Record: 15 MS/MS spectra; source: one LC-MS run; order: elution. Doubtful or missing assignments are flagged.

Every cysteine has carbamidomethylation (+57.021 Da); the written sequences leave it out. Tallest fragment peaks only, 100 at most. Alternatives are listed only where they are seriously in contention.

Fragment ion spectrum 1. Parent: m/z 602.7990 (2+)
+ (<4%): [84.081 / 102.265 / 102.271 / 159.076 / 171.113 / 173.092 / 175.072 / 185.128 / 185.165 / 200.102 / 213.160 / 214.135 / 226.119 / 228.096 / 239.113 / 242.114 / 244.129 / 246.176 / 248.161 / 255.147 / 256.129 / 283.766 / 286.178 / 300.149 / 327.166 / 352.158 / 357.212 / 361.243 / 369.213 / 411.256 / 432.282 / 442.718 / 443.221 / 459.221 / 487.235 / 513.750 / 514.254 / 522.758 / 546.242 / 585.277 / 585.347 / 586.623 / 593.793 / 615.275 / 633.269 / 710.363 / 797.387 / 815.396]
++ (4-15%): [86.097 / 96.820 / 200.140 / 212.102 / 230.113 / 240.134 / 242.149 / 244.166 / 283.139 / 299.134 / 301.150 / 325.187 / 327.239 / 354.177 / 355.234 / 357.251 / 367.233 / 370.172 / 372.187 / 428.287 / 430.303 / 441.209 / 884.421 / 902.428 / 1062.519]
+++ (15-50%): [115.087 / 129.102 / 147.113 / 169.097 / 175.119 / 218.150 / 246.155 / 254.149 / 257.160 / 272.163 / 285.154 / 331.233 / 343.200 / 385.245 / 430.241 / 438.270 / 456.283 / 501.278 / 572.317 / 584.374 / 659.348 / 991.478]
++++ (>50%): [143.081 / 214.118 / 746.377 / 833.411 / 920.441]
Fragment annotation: a_2 at 115.087, b_2 at 143.081, int. AS at 159.076, int. AP at 169.097, int. SS at 175.072, y_1 at 175.119, int. AAS-H2O at 212.102, b_3 at 214.118, int. AAS at 230.113, y_2-NH3 at 255.147, int. SAP at 256.129, a_4 at 257.160, b_4 at 285.154, int. AAAS at 301.150, int. ASAP at 327.166, b_5-H2O at 354.177, b_5 at 372.187, y_4 at 430.241, b_6-H2O at 441.209, b_6 at 459.221, y_11-H2O 2+ at 487.235, y_5 at 501.278, y_12-H2O 2+ at 522.758, y_6 at 572.317, prec-H2O 2+ at 593.793, b_8-H2O at 615.275, y_7 at 659.348, y_8 at 746.377, y_9-H2O at 815.396, y_9 at 833.411, y_10-H2O at 902.428, y_10 at 920.441, y_11 at 991.478, y_12 at 1062.519
Best match: AAAASSSSAASAPR
How sure: confident
Calculated mass: 1203.5844 Da; Precursor error: -0.8 ppm; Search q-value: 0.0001

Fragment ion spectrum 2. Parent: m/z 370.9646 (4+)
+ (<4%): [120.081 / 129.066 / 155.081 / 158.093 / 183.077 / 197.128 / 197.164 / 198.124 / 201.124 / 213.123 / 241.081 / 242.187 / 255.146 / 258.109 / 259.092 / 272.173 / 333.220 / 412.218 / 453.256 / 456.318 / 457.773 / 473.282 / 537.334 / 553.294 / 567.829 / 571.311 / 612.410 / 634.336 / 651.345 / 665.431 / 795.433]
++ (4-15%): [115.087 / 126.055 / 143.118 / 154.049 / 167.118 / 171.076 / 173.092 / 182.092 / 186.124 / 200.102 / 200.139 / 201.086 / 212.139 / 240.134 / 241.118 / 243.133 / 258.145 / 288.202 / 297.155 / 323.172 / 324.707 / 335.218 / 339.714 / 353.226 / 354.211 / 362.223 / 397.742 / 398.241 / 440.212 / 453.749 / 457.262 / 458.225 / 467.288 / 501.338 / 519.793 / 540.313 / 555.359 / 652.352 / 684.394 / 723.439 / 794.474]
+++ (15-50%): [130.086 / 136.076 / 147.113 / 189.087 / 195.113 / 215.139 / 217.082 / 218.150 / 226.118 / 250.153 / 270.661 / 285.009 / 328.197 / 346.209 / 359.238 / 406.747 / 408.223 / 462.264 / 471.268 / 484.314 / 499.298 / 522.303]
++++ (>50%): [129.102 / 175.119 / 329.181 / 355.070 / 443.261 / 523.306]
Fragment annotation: y_1-H2O at 129.102, y_1-NH3 at 130.086, y_1 at 147.113, y_2-H2O at 200.139, y_2-NH3 at 201.124, y_2 at 218.150, b_2-H2O at 240.134, b_2-NH3 at 241.118, b_2 at 258.145, y_5 2+ at 270.661, int. PQA at 297.155, int. PPQ at 323.172, y_3-H2O at 328.197, y_3-NH3 at 329.181, b_6-H2O 2+ at 333.220, y_3 at 346.209, b_7-H2O 2+ at 397.742, b_7 2+ at 406.747, y_4 at 443.261, a_4 at 456.318, int. KAEE at 458.225, b_8-H2O 2+ at 462.264, b_4-NH3 at 467.288, b_8 2+ at 471.268, b_4 at 484.314, b_9 2+ at 519.793, y_5 at 540.313, b_5 at 612.410, y_6-H2O at 651.345, b_6-H2O at 665.431, b_7-H2O at 794.474
Best match: KEILKAEEPPQAK
How sure: confident
Calculated mass: 1479.8297 Da; Precursor error: -0.3 ppm; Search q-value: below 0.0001

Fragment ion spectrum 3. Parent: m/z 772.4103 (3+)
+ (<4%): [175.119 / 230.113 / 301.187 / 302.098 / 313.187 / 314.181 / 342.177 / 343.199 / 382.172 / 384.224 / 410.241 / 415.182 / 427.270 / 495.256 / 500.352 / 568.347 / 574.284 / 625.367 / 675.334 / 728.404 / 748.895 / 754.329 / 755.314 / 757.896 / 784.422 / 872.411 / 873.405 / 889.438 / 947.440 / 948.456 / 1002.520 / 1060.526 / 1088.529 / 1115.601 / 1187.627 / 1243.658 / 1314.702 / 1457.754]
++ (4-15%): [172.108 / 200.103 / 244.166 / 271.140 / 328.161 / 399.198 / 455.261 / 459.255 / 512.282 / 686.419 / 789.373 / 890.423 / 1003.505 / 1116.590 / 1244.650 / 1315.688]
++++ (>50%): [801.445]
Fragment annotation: no assignments
Best match: not identified

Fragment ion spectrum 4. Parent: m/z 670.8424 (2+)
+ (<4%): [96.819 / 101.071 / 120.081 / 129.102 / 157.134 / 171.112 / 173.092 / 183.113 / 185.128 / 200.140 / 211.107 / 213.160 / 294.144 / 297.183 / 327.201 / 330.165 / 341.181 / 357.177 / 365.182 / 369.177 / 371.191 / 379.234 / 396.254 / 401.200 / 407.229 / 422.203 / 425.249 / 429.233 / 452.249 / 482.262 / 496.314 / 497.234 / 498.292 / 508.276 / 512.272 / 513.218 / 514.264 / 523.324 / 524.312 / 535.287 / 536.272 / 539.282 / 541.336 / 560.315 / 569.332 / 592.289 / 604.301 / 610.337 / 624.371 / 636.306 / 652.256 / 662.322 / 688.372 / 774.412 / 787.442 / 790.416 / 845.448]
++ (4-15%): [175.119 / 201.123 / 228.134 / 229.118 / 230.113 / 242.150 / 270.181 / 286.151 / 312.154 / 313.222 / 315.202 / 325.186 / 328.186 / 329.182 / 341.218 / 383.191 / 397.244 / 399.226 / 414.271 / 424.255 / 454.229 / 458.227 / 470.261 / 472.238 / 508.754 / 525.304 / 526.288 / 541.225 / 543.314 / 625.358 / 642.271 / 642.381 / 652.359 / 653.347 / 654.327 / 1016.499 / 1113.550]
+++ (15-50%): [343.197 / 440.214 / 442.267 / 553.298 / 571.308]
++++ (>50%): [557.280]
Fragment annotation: imm(Q) at 101.071, y_1 at 175.119, a_2 at 200.140, b_2-NH3 at 211.107, b_2 at 228.134, y_2-H2O at 286.151, b_3 at 325.186, int. QSL at 329.182, y_9 2+ at 508.754, y_10 2+ at 557.280, y_9 at 1016.499, y_10 at 1113.550
Best match: LNPPEGQSLTER
How sure: doubtful

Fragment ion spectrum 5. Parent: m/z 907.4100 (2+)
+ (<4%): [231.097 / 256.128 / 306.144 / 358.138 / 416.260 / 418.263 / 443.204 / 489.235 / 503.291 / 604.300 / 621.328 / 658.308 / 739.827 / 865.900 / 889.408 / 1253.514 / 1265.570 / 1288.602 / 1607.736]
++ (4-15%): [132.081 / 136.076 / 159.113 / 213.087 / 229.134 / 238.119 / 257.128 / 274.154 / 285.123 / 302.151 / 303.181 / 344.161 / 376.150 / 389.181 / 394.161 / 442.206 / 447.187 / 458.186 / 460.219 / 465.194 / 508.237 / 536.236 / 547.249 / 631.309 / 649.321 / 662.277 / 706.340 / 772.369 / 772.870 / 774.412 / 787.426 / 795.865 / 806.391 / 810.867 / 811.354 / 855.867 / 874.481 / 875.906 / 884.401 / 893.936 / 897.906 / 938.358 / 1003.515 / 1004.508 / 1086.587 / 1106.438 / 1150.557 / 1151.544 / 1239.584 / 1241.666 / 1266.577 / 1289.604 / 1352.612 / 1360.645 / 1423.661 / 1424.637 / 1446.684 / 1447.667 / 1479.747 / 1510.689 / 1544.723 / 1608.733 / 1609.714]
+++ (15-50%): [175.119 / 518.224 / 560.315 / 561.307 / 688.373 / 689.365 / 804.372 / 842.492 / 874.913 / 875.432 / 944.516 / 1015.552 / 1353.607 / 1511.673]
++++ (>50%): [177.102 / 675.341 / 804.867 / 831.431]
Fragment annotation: no assignments
Best match: unassigned

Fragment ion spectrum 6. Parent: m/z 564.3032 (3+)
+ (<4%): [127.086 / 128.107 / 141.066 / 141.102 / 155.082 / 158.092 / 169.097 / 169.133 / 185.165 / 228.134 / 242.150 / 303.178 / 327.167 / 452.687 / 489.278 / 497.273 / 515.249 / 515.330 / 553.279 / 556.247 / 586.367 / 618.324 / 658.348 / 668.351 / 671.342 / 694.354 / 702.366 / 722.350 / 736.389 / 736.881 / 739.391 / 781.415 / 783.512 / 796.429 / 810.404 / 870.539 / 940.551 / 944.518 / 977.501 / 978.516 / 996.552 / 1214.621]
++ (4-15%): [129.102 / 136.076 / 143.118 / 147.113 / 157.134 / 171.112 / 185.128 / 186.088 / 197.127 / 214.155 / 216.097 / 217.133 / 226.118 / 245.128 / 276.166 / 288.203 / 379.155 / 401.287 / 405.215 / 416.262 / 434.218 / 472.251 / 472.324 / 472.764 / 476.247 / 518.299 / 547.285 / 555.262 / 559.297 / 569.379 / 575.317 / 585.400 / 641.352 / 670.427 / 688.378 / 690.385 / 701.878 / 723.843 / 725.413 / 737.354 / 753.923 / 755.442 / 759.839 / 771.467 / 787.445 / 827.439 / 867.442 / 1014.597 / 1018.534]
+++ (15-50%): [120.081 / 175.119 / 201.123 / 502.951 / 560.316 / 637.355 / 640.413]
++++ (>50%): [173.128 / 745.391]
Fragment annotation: no assignments
Best match: none found

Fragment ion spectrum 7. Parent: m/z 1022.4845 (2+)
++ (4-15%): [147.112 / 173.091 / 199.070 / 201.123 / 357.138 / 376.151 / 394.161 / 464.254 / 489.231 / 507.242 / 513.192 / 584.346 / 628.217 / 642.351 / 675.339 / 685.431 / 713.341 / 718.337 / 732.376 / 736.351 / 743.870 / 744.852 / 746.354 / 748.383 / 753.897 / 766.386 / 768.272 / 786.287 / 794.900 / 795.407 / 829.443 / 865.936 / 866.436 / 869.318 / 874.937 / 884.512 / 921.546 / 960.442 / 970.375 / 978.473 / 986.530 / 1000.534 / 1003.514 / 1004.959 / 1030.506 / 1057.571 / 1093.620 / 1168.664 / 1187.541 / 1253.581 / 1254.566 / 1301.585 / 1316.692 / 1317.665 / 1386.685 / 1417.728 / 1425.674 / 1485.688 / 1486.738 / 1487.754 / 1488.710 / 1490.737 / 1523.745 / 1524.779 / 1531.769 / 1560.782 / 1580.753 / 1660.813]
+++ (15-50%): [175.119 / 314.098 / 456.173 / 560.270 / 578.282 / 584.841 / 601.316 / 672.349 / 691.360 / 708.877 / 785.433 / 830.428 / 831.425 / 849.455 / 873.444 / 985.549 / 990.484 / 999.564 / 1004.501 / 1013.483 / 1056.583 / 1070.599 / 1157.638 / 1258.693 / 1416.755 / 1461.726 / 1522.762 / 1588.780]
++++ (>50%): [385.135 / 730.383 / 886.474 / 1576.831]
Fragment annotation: no assignments
Best match: none found

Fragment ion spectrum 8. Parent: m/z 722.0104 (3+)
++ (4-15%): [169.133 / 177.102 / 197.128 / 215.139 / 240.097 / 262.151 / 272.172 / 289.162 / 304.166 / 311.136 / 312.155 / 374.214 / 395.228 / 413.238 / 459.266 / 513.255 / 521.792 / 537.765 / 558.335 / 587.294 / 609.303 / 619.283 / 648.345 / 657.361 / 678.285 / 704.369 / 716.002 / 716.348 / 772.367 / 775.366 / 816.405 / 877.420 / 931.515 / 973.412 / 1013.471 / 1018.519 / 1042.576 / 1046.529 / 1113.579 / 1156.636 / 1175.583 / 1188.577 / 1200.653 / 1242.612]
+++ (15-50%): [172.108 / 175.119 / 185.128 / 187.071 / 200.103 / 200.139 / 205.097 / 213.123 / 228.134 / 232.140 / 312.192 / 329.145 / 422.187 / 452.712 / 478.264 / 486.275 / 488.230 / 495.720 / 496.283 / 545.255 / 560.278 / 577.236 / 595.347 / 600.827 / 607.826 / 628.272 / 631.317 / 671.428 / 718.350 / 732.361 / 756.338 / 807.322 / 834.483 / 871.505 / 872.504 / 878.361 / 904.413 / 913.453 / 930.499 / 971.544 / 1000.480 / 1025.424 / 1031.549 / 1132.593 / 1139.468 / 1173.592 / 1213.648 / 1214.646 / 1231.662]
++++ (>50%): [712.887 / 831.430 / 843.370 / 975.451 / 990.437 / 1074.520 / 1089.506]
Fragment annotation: no assignments
Best match: no confident match

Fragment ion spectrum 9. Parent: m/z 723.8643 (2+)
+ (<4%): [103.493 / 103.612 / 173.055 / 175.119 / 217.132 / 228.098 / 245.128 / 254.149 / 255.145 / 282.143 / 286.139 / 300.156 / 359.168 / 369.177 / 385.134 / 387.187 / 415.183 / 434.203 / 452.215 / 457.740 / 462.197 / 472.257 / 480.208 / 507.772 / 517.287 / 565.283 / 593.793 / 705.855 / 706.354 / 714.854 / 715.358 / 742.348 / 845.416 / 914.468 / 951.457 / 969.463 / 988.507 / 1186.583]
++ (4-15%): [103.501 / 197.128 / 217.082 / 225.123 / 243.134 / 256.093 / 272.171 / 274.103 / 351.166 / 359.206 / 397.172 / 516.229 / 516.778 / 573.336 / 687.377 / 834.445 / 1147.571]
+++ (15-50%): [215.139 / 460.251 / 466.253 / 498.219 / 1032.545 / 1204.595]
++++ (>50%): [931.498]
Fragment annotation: int. GD at 173.055, y_1 at 175.119, a_2 at 215.139, int. DT at 217.082, int. PF-CO at 217.132, b_2-H2O at 225.123, b_2 at 243.134, int. PF at 245.128, y_2-NH3 at 255.145, int. GDT-H2O at 256.093, y_2 at 272.171, int. GDT at 274.103, b_3-H2O at 282.143, int. LGD at 286.139, b_3 at 300.156, int. PFN at 359.168, y_3 at 359.206, a_4 at 387.187, b_4-H2O at 397.172, b_4 at 415.183, y_8-NH3 2+ at 457.740, y_4 at 460.251, y_8 2+ at 466.253, int. PFNI at 472.257, b_5-H2O at 498.219, y_9-H2O 2+ at 507.772, b_5 at 516.229, y_9 2+ at 516.778, y_10-H2O 2+ at 565.283, y_5 at 573.336, y_11-H2O 2+ at 593.793, y_6 at 687.377, prec-H2O 2+ at 714.854, prec-NH3 2+ at 715.358, b_7-H2O at 742.348, y_7 at 834.445, y_8-NH3 at 914.468, y_8 at 931.498, b_9-H2O at 969.463, y_9 at 1032.545, y_10 at 1147.571, y_11-H2O at 1186.583, y_11 at 1204.595
Best match: ELGDTPFNITSPR
How sure: confident
Calculated mass: 1445.7151 Da; Precursor error: -0.7 ppm; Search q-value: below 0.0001

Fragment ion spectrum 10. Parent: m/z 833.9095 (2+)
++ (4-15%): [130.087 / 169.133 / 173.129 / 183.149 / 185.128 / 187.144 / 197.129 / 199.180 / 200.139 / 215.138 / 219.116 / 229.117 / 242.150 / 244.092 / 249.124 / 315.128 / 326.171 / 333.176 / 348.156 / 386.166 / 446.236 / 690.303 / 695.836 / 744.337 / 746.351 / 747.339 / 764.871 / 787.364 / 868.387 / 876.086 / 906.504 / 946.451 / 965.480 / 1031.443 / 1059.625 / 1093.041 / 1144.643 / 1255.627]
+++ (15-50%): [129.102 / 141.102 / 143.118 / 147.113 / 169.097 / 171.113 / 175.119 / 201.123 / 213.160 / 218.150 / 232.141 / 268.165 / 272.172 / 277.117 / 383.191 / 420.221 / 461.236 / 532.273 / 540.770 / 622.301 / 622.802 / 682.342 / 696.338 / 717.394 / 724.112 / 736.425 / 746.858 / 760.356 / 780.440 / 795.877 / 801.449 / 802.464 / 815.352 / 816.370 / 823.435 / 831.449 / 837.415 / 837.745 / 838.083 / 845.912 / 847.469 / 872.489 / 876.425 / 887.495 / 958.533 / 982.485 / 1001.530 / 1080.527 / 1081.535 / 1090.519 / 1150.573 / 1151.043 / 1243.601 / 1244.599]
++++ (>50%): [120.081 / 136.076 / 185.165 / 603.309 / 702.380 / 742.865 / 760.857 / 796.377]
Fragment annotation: y_1 at 175.119, a_2 at 219.116, a_3 at 348.156, y_7 at 717.394, y_9 at 887.495, y_10 at 958.533, y_12 at 1144.643
Best match: M(+15.99)VEM(+15.99)SVAGIALEAASR
How sure: tentative

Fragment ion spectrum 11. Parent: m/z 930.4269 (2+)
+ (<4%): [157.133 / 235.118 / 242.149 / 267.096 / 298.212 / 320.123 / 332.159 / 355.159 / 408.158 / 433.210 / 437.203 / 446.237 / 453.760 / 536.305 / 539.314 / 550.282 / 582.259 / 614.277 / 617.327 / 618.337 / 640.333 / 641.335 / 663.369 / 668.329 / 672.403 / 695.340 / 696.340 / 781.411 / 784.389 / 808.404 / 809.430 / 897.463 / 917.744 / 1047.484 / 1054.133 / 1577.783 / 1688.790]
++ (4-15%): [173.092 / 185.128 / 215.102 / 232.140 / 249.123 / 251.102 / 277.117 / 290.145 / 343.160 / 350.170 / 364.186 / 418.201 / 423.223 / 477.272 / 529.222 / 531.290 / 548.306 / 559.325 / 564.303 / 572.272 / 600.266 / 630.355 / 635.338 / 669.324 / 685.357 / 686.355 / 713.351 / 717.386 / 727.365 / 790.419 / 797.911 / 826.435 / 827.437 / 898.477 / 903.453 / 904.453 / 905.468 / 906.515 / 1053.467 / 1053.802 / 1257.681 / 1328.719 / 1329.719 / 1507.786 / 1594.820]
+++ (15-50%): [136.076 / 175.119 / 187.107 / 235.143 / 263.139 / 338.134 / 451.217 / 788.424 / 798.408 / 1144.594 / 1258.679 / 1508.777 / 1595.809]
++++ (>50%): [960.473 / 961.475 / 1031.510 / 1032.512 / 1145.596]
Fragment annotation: no assignments
Best match: unidentified

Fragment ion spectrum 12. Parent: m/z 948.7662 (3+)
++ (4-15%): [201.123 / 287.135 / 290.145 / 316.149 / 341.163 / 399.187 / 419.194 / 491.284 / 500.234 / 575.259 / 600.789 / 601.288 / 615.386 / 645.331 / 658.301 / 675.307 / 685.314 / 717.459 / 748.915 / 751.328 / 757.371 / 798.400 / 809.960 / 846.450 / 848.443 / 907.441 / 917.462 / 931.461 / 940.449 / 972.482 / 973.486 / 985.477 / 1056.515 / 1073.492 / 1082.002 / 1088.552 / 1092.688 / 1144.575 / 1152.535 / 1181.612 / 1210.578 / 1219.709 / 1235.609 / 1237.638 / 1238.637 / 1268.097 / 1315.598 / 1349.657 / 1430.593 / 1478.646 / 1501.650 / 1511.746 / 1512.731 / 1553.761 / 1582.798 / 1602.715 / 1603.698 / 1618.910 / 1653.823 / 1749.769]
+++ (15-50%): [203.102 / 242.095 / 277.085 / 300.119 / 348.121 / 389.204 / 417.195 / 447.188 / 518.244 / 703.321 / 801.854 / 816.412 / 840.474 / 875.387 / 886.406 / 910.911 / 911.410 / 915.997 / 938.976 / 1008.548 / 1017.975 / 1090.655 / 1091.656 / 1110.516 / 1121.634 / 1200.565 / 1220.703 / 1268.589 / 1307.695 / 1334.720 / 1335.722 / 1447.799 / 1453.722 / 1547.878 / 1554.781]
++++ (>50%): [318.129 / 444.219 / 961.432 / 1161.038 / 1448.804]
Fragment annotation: no assignments
Best match: no peptide assigned
Some peaks fit a peptide that may have been co-isolated: M(+15.99)EAVLDEPYILLTDKK (2+, m/z 947.50): b_2 at 277.085, b_3 at 348.121, b_4 at 447.188, y_4 at 491.284, y_9 at 1090.655, y_11 at 1334.720, y_12 at 1447.799

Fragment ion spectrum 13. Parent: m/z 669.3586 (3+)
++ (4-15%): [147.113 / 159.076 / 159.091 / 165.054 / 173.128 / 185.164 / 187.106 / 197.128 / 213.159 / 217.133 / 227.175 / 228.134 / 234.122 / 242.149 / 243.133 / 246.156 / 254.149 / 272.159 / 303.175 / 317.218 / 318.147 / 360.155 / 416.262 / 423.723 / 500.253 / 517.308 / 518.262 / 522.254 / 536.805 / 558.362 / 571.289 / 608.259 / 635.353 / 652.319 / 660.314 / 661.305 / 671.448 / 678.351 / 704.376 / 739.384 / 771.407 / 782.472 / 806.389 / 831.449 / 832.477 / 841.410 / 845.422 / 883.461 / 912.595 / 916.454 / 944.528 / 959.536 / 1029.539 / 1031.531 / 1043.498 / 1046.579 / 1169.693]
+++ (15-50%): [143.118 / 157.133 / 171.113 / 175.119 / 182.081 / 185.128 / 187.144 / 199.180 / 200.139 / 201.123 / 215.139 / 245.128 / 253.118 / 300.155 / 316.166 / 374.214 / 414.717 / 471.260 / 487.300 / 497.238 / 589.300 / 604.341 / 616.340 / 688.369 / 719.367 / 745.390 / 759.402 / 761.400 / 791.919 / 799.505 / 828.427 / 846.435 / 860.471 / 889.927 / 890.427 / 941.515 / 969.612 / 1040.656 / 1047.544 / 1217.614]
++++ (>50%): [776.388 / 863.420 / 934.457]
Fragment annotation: a_2 at 143.118, b_2 at 171.113, y_1 at 175.119, int. AVA at 242.149, b_3-CH4SO at 254.149, int. SLA at 272.159, y_2 at 303.175, b_3 at 318.147, y_3 at 416.262, b_5-H2O at 500.253, y_4 at 517.308, b_5 at 518.262, b_6-H2O at 571.289, b_6 at 589.300, y_5 at 604.341, b_7 at 688.369, y_6 at 719.367, b_8 at 759.402, y_7 at 776.388, b_9-H2O at 828.427, b_9 at 846.435, y_8 at 863.420, y_9-H2O at 916.454, y_9 at 934.457, b_10-H2O at 941.515, y_10-H2O at 1029.539, y_10 at 1047.544
Best match: VAM(+15.99)SLAVASLLASGDSTLQR
How sure: confident
Calculated mass: 2005.0514 Da; Precursor error: +1.3 ppm; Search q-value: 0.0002

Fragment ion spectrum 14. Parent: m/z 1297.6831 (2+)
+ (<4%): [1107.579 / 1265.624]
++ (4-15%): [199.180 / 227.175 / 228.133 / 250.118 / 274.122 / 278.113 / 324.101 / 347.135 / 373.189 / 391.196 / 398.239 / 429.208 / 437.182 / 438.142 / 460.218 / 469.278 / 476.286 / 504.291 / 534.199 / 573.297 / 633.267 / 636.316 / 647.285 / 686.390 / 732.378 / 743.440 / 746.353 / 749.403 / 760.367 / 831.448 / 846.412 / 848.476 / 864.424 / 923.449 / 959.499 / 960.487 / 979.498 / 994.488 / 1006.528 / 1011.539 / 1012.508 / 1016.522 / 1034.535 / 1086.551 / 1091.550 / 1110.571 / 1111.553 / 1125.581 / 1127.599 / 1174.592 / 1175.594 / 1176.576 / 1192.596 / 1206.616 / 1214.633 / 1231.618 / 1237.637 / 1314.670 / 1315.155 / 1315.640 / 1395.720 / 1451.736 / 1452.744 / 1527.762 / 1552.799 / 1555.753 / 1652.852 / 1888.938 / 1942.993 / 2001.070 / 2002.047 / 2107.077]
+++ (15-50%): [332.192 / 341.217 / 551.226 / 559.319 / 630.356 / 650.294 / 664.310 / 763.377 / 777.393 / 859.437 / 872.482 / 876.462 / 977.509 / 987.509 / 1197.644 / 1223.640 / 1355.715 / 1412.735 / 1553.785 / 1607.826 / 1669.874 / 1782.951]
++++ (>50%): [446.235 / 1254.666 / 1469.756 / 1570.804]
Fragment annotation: no assignments
Best match: no confident match

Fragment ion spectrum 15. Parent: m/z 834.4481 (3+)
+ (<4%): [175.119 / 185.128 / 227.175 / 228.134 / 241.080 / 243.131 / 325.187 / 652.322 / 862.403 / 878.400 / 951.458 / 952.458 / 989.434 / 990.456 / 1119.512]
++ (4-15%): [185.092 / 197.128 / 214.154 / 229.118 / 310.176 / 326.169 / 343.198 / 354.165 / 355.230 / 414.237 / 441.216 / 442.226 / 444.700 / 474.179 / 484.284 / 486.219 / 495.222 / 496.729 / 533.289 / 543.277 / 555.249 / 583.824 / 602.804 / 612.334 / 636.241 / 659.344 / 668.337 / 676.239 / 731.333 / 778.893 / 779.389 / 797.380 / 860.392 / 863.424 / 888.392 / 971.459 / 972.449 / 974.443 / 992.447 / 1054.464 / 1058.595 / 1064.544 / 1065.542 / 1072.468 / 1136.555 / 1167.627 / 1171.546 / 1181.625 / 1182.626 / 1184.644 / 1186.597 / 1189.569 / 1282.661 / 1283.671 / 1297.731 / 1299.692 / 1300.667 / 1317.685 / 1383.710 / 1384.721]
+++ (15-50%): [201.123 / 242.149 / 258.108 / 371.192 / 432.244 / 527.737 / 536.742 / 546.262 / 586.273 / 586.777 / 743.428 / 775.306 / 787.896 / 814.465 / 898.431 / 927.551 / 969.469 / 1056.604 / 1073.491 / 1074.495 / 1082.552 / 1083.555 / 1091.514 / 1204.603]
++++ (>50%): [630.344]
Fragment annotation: int. PS at 185.092, int. LA at 185.128, int. ID-CO at 201.123, a_2 at 214.154, int. LL at 227.175, int. ID at 229.118, b_2 at 242.149, int. EL at 243.131, int. QE at 258.108, b_3-H2O at 325.187, b_3-NH3 at 326.169, b_3 at 343.198, int. LLQ at 355.230, int. LQE at 371.192, y_4-H2O at 414.237, y_4 at 432.244, int. QELA at 442.226, y_5 at 533.289, y_11-H2O 2+ at 583.824, y_6-H2O at 612.334, y_6 at 630.344, b_6 at 731.333, y_7 at 743.428, y_8 at 814.465, b_7-H2O at 860.392, b_7 at 878.400, y_9 at 927.551, b_8-H2O at 974.443, b_8 at 992.447, y_10 at 1056.604, b_9-NH3 at 1074.495, b_9 at 1091.514, y_11-NH3 at 1167.627, y_11 at 1184.644, b_10-H2O at 1186.597, b_10 at 1204.603, y_12 at 1297.731, b_11-NH3 at 1300.667, b_11 at 1317.685
Best match: QLTIDCFNVLLQELAIPTPSTK
How sure: confident
Calculated mass: 2500.3247 Da; Precursor error: -0.9 ppm; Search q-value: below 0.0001

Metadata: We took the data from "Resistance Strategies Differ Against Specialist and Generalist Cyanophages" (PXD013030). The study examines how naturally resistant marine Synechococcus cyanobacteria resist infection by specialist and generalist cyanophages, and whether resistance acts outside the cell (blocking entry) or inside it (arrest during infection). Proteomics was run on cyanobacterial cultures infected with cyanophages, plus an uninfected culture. Experimental condition: organism: Synechococcus; treatment: uninfected. Protease used: trypsin. MS2 spectra: HCD, acquired on Q Exactive.